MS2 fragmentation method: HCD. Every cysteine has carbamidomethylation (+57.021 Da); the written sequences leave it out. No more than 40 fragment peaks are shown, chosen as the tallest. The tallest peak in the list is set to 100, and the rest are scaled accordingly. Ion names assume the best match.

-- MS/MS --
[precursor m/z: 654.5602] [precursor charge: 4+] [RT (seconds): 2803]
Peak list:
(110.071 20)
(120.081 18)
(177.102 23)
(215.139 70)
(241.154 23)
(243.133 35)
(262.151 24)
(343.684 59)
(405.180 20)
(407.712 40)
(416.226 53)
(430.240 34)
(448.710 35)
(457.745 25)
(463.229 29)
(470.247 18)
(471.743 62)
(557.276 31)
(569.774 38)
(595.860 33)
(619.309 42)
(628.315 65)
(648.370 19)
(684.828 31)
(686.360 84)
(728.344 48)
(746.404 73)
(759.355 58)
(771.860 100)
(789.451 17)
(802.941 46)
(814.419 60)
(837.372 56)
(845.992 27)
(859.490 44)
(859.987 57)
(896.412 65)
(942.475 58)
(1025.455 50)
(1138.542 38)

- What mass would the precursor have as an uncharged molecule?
  Take the m/z, subtract 1.00728, multiply what remains by 4, and you get 2614.212 Da.

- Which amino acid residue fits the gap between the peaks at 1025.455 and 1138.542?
  Peak-to-peak difference 113.087; matches leucine or isoleucine (L/I), residue mass 113.084.

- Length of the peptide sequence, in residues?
  Residue count: 23.

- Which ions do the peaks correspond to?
  y4 at 470.25, y5 at 557.28, y6 at 628.32, y7 at 759.36, y8 at 896.41, y8^2 at 448.71, y9 at 1025.46, y10 at 1138.54, y10^2 at 569.77, y11^2 at 619.31, y12^2 at 684.83, y13^2 at 728.34, y14^2 at 771.86, y15^2 at 837.37, b6 at 686.36, b6^2 at 343.68, b7 at 814.42, b7^2 at 407.71, b8 at 942.48, b8^2 at 471.74, b8-NH3^2 at 463.23, internal IE-CO at 215.14, internal IE at 243.13, internal SSMV at 405.18, imm. H at 110.07, imm. F at 120.08

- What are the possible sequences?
  PLRGFDQQMSSMVIEHMASHGTR
Match confidence: confident, 99%

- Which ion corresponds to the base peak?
  What appears at m/z 771.860 is y14^2, namely the last 14 residues (SSMVIEHMASHGTR), charge 2+.

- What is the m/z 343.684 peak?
  The signal at m/z 343.684 is annotated b6^2: the first 6 residues (PLRGFD), charge 2+.

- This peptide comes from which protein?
  Thioredoxin reductase 2, mitochondrial (TXNRD2, Q9NNW7), residues 252 to 274.